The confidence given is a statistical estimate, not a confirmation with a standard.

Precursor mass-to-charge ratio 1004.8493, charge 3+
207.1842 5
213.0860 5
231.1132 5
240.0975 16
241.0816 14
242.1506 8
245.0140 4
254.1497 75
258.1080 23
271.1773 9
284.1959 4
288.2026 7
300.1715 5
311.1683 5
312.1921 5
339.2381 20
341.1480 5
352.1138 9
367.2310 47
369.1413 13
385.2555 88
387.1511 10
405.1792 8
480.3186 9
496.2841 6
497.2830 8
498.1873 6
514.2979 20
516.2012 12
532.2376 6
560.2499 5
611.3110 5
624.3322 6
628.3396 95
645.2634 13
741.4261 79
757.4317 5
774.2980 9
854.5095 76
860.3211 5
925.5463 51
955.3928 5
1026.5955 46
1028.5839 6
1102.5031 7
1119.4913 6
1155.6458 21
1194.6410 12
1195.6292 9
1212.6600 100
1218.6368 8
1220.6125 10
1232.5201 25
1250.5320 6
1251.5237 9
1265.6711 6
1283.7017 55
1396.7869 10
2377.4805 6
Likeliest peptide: QFEQEESIAGMPVGLLAGETALINEPLR (moderate); else QEFQEESIAGMPVGLLAGETALINEPLR (very low)
The order of two neighbouring residues is in doubt.
Measured neutral mass: 3011.526 Da
Matched peaks under the best match:
207.1842 5 ?
213.0860 5 ?
231.1132 5 ?
240.0975 16 internal EQ-H2O
241.0816 14 ?
242.1506 8 internal IAG
245.0140 4 ?
254.1497 75 internal PVG
258.1080 23 internal EQ
271.1773 9 y2-NH3
284.1959 4 internal GLL
288.2026 7 y2
300.1715 5 ?
311.1683 5 ?
312.1921 5 ?
339.2381 20 ?
341.1480 5 internal NEP
352.1138 9 ?
367.2310 47 internal PVGL
369.1413 13 internal EQE-H2O
385.2555 88 y3
387.1511 10 internal EQE
405.1792 8 b3
480.3186 9 internal PVGLL
496.2841 6 y4-H2O
497.2830 8 ?
498.1873 6 ?
514.2979 20 y4
516.2012 12 ?
532.2376 6 ?
560.2499 5 ?
611.3110 5 y5-NH3
624.3322 6 ?
628.3396 95 y5
645.2634 13 ?
741.4261 79 y6
757.4317 5 ?
774.2980 9 b6-NH3
854.5095 76 y7
860.3211 5 ?
925.5463 51 y8
955.3928 5 ?
1026.5955 46 y9
1028.5839 6 ?
1102.5031 7 ?
1119.4913 6 b10
1155.6458 21 y10
1194.6410 12 y11-H2O
1195.6292 9 y11-NH3
1212.6600 100 y11
1218.6368 8 ?
1220.6125 10 ?
1232.5201 25 b11-H2O
1250.5320 6 b11
1251.5237 9 ?
1265.6711 6 y12-H2O
1283.7017 55 y12
1396.7869 10 y13
2377.4805 6 ?

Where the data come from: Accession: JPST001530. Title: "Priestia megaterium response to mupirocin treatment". Organism(s): Priestia megaterium NBRC 15308 = ATCC 14581. Conditions of this sample: strain: NBRC 15308 (ATCC 14581). Proteins were proteolysed with trypsin. Note that the instrument was Q Exactive.